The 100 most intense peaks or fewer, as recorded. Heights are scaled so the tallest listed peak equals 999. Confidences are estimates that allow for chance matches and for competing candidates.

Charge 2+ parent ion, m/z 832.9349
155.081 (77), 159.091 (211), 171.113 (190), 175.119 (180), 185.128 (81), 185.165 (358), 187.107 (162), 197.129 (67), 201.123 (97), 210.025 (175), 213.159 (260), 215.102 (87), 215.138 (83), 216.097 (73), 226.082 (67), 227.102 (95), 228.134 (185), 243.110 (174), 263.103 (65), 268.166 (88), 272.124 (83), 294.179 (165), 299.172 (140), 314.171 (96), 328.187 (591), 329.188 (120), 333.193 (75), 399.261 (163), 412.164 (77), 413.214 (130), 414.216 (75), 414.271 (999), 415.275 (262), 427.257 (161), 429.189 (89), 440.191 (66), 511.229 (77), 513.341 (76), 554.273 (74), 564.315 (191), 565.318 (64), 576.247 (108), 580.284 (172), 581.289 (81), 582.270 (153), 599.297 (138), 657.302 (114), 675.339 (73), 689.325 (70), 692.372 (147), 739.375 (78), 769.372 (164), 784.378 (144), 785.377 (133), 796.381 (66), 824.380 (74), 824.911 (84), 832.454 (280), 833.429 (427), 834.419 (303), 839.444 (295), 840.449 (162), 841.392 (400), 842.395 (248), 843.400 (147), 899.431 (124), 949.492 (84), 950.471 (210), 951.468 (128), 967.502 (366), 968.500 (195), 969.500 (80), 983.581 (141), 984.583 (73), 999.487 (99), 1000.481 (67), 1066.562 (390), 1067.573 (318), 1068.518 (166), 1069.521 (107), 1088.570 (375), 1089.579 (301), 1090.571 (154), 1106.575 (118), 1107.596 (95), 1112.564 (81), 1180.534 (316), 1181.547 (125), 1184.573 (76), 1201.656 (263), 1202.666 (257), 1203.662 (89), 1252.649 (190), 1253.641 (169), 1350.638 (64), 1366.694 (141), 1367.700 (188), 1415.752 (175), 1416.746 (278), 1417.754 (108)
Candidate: AVQNWVQFQGNVFK
Match confidence: 0.99
Modifications: none
Formula: C78H113N21O20
Theoretical neutral mass: 1663.8471 Da
Mass error: +4.9 ppm
Cleavages seen: 9 of 13
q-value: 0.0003
Matched peaks: Imm-W 159.091; b2 171.113; y2 294.179; b3 299.172; b4 413.214; int WVQ 414.216; int QNW 429.189; y5 564.315; y5 13C 565.318; b5-NH3 582.270; b5 599.297; y6 692.372; y7 839.444; y7 13C 840.449; y8-NH3 950.471; y8-NH3 13C 951.468; y8 967.502; y8 13C 968.500; y8 13C2 969.500; y9 1066.562; y9 13C 1067.573; y10 1252.649; y11 1366.694; y11 13C 1367.700

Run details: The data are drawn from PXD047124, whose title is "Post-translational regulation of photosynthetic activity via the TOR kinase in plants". Organism(s): Nicotiana benthamiana. Enzyme: trypsin. Peptides were fragmented with HCD and the spectra were recorded on Q Exactive.